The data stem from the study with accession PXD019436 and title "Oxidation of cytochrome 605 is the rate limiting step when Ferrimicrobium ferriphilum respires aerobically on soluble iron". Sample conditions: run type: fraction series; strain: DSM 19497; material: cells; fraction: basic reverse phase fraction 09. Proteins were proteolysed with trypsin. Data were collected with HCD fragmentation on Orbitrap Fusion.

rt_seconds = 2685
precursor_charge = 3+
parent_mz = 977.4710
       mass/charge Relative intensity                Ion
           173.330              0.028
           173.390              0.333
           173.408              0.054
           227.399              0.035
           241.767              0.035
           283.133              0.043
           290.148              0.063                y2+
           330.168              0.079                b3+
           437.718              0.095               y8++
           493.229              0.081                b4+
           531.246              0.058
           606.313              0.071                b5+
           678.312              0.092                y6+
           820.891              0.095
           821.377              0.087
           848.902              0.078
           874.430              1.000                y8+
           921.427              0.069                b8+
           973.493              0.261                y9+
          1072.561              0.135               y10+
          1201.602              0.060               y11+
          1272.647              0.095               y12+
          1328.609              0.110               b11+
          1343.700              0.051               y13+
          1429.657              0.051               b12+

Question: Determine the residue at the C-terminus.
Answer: Arginine, i.e. R.

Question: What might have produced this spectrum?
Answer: {"TDLYLADEM(ox)FITGTAAEVVPVSSVDDR": "secure"}

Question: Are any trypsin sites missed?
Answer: It has none.

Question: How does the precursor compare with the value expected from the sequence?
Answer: The mass error is +0.3 ppm, as the calculated m/z is 977.4707.

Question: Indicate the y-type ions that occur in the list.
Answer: y2, y6, y8, y9, y10, y11, y12 and y13.

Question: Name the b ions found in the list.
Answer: b3, b4, b5, b8, b11 and b12.